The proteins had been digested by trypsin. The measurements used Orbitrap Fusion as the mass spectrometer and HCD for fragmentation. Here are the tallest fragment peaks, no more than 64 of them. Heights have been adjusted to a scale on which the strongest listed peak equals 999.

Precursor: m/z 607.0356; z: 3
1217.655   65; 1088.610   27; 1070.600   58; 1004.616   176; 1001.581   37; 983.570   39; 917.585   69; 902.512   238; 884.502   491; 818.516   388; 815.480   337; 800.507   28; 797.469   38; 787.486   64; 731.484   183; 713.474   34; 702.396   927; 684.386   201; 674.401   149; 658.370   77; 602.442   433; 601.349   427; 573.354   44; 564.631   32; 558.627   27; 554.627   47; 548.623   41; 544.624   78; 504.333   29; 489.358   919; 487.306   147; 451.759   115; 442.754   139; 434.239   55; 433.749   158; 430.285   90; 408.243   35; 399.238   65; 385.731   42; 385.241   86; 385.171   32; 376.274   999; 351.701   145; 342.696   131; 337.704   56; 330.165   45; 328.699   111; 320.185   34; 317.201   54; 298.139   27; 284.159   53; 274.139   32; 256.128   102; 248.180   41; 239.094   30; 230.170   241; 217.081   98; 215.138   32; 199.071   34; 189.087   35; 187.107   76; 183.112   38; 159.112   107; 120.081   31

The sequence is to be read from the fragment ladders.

The precursor's neutral mass is 1818.085 Da, given m/z 607.0356 and charge 3+.

y series, C-terminal end first, starting from the mass of water plus a proton (19.018):
y1 376.274: +357.256 = K(+229.16)
y2 489.358: +113.084 = L/I
y3 602.442: +113.084 = L/I
y4 731.484: +129.042 = E
y5 818.516: +87.032 = S
y6 917.585: +99.069 = V
y7 1004.616: +87.031 = S
What remains between the final y ion and the whole peptide (MH+)? 814.48 = an unassigned stretch

The b ladder begins at 1.007 (a proton) and is read from the N-terminus:
b1 317.201: +316.194 = S with the terminal +229.16
b2 430.285: +113.084 = L/I
b3 487.306: +57.021 = G
b4 601.349: +114.043 = N
b5 702.396: +101.047 = T
b6 815.480: +113.084 = L/I
b7 902.512: +87.032 = S
b8 1001.581: +99.069 = V
b9 1088.610: +87.029 = S
b10 1217.655: +129.045 = E
Mass difference, last b ion to MH+ minus H2O: 583.43 = an unassigned stretch

The sequence assigned to this spectrum is [+229.1629]-SLGNTISVSELLK[+229.1629], and its computed mass is 1818.087 Da. The masses do not tell L from I, so that choice is not read from the ladders.

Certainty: 0.99
Peak assignments: 376.27 (y1), 489.36 (y2), 602.44 (y3), 731.48 (y4), 818.52 (y5), 917.59 (y6), 1004.62 (y7), 317.20 (b1), 430.29 (b2), 487.31 (b3), 601.35 (b4), 702.40 (b5), 815.48 (b6), 902.51 (b7), 1001.58 (b8), 1088.61 (b9), 1217.66 (b10), 713.47 (y4-H2O), 800.51 (y5-H2O), 684.39 (b5-H2O), 797.47 (b6-H2O), 884.50 (b7-H2O), 983.57 (b8-H2O), 1070.60 (b9-H2O), 573.35 (a4), 674.40 (a5), 787.49 (a6), 159.11 (int(SV-CO)), 187.11 (int(SV)), 189.09 (int(SE-CO)), 199.07 (int(SE-H2O)), 215.14 (int(TI)), 217.08 (int(SE)), 256.13 (int(SVS-H2O)), 274.14 (int(SVS)), 330.17 (int(SEL)), 230.17 (whole tag)